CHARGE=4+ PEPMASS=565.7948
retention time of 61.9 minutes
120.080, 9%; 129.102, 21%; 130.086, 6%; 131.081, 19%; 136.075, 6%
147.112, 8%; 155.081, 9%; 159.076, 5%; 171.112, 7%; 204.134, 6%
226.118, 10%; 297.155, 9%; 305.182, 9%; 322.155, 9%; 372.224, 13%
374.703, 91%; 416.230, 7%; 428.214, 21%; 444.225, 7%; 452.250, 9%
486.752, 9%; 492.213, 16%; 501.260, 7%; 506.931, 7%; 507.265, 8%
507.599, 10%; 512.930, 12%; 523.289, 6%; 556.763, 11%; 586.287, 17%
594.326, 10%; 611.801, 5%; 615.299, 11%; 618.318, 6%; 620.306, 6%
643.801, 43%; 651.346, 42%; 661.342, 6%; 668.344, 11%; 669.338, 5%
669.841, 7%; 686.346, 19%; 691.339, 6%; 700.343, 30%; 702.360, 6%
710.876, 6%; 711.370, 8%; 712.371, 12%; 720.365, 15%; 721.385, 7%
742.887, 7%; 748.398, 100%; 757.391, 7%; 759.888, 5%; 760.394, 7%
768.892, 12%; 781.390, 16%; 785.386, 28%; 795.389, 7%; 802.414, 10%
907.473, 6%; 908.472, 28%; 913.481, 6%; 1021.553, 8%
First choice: KSEM[Oxidation]PPVKEEDLIPGAAFTGK [0.99]
Modified residues: oxidation on M4
Molecular formula: C100H162N24O33S
Share of listed intensity explained: 65%
Bond coverage: 14 of 20
Species: Pisum sativum
Measured neutral mass: 2259.150 Da
Order not shown by the fragments: K1-M4, P5-V7
Assigned peaks:
120.08: F immonium
129.10: y1-H2O
130.09: y1-NH3
131.08: internal TG-CO
147.11: y1
155.08: internal PG
159.08: internal TG
204.13: y2
226.12: internal PGA
297.16: internal PGAA
305.18: y3
374.70: y8++
428.21: b4-CH4SO
444.23: internal PGAAF
452.25: y4
492.21: b4
523.29: y5
586.29: b10++
594.33: y6
643.80: b11++
651.35: y7
686.35: b19+++
691.34: b12-H2O++
700.34: b12++
721.39: b7-CH4SO
748.40: y8
757.39: a7
785.39: b7
913.48: b8

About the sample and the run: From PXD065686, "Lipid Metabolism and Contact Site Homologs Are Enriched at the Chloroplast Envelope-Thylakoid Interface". The origin of the sample is Lathyrus oleraceus. Proteolytic enzyme: trypsin. What were the spectra measured on? Orbitrap Eclipse.